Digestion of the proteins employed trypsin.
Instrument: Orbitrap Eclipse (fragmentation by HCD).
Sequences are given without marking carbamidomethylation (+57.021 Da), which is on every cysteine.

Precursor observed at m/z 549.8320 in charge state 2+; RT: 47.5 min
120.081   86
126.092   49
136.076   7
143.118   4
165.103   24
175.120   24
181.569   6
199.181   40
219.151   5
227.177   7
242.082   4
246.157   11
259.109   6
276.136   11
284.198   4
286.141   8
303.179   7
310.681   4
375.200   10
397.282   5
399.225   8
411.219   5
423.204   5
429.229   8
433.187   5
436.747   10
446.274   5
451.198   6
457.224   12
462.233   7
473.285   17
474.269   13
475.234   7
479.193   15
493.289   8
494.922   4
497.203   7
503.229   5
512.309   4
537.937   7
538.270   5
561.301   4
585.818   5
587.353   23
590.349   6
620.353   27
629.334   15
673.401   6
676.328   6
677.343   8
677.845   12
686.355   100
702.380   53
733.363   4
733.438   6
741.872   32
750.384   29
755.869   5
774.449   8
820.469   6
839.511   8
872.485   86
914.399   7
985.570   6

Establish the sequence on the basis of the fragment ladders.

Precursor m/z 549.8320, charge 2+, neutral mass 1097.649 Da.

y ladder (C-terminus first), start = water + proton (19.018):
y1 175.120: +156.102 = R
y3 375.200: +200.080 = a gap (could be A + E, in either order)
y4 474.269: +99.069 = V
y5 587.353: +113.084 = L/I
y6 702.380: +115.027 = D
y(n) 872.485: +170.105 = a gap (could be A + V, or G + L/I, in either order)
y(n) 985.570: +113.085 = L/I
Between the last y ion and the whole peptide (MH+): 113.09 = L/I

b ions: N-terminus first, starting mass one proton (1.007):
b2 227.177: +226.170 = a mass that would fit L/I + L/I
b(n) 397.282: +170.105 = a gap (could be A + V, or G + L/I, in either order)
b(n) 512.309: +115.027 = D

Reading, N- to C-terminus: LL{170.105}DLV{200.080}R (unresolved stretches are given as masses). Read L as L or I.

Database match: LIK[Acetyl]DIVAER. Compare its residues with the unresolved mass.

K[Acetyl] accounts for the 170.105 gap (calc. 170.106).
AE accounts for the 200.080 gap (calc. 200.080).
The peptide's calculated mass is 1097.644 Da.

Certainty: confident
Ion assignments: 175.120 is y1+, 375.200 is y3+, 474.269 is y4+, 587.353 is y5+, 702.380 is y6+, 872.485 is y7+, 436.747 is y7++, 985.570 is y8+, 493.289 is y8++, 227.177 is b2+, 397.282 is b3+, 512.309 is b4+, 199.181 is a2+, 284.198 is IVA internal, 399.225 is IK[Acetyl]D internal, 126.092 is imm K(ac)-NH3, 143.118 is imm K(ac)